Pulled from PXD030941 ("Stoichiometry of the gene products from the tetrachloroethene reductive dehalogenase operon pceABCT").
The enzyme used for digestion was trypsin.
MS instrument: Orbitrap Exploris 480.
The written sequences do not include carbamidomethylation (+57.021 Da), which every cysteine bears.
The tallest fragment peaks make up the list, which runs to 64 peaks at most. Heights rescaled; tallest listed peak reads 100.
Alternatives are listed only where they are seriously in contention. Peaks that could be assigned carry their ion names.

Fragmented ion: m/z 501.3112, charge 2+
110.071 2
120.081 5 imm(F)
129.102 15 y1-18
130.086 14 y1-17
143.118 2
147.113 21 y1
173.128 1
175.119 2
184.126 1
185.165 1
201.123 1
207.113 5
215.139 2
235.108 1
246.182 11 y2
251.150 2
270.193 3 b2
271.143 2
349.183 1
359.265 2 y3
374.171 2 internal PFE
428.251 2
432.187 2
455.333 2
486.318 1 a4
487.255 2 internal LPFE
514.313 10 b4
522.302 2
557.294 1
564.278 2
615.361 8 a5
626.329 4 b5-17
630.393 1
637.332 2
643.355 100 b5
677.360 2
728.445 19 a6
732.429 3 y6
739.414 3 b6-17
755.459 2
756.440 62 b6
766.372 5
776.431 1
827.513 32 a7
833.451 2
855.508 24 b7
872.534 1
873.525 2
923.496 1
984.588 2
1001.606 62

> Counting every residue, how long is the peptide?
Number of residues: 8.

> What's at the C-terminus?
Residue: lysine (K).

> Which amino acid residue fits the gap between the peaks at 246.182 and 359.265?
For a gap of 113.083, the match is leucine or isoleucine (L/I), with residue mass 113.084.

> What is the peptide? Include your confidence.
1. RLPFEIVK, probability 0.99

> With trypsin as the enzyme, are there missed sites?
After R1; 1 in total.